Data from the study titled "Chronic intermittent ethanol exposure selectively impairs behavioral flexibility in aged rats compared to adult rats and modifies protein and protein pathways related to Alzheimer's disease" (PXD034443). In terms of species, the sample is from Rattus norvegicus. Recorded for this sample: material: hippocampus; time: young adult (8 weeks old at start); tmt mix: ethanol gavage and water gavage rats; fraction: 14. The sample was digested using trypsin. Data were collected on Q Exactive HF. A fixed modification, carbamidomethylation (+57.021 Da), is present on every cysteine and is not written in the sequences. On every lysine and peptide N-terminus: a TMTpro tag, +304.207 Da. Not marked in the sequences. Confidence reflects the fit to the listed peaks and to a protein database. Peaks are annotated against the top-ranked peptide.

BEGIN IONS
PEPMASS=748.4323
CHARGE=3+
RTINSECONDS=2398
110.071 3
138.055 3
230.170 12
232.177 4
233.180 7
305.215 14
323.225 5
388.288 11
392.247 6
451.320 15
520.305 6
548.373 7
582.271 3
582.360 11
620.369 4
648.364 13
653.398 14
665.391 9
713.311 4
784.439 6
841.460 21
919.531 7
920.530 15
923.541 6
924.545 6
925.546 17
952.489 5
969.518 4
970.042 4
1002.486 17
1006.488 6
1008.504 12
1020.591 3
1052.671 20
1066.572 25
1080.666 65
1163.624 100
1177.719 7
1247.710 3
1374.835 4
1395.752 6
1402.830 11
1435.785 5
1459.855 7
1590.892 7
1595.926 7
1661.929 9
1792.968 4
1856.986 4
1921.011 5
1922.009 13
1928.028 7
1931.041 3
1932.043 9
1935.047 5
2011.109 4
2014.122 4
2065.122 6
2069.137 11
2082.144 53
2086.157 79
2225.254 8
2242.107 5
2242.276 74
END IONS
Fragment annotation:
  451.320 y1 +K
  582.360 y2 +M
  653.398 y3 +A
  784.439 y4 +M
  841.460 y5 +G
  969.518 y6 +Q
  1066.572 y7 +P
  1163.624 y8 +P
  1595.926 y9 +K
  392.247 b1 +S
  520.305 b2 +Q
  648.364 b3 +Q
  1080.666 b4 +K
  1177.719 b5 +P
  1402.830 b7 +PQ
  1459.855 b8 +G
  1590.892 b9 +M
  1661.929 b10 +A
  1792.968 b11 +M
  952.489 y6-NH3
  620.369 a3
  1052.671 a4
  1374.835 a7
  582.271 int. PPQGMA
  305.215 tag ion
Shortlist:
1) SQQKPPQGMAMK (firm, 99%)
Modifications: only the fixed ones
Protein match: Phosphoacetylglucosamine mutase (Pgm3, A6I1U8)
Position in protein: 256-267
Species: Rattus norvegicus
Observed mass: 2242.275 Da